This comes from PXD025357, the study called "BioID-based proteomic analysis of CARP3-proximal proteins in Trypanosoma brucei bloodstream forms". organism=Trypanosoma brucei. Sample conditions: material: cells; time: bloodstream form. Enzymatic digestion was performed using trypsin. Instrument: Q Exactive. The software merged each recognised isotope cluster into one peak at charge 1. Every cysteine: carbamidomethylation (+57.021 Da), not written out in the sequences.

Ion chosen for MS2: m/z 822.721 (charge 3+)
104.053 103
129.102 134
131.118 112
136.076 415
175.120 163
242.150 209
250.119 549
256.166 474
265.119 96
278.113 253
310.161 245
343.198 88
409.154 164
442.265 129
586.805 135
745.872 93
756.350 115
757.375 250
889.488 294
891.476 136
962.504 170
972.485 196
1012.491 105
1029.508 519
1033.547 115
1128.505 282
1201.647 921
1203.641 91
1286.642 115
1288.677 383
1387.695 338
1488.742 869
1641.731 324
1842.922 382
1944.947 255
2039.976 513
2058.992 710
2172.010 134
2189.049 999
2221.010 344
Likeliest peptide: NYMNTK[+226.0776]TTNPADSSVGRVER (85%)
PTMs: biotinylation on K6
Intensity explained: 47%
Backbone bonds with an ion: 10 of 19
Protein match: Cilia- and flagella-associated protein 36 (Tb10.70.1130, Q38B23)
Taxon: Trypanosoma brucei
Measured neutral mass: 2465.141 Da
Peak identities:
104.053 103 imm. M
129.102 134 ?
131.118 112 ?
136.076 415 imm. Y
175.120 163 y1
242.150 209 ?
250.119 549 a2
256.166 474 ?
265.119 96 ?
278.113 253 b2
310.161 245 ?
343.198 88 ?
409.154 164 b3
442.265 129 ?
586.805 135 y11(2+)
745.872 93 ?
756.350 115 ?
757.375 250 ?
889.488 294 y8
891.476 136 ?
962.504 170 ?
972.485 196 y16(2+)
1012.491 105 ?
1029.508 519 y17(2+)
1033.547 115 ?
1128.505 282 ?
1201.647 921 ?
1203.641 91 ?
1286.642 115 y12
1288.677 383 ?
1387.695 338 y13
1488.742 869 y14
1641.731 324 ?
1842.922 382 y15
1944.947 255 ?
2039.976 513 ?
2058.992 710 ?
2172.010 134 y18-NH3
2189.049 999 y18
2221.010 344 ?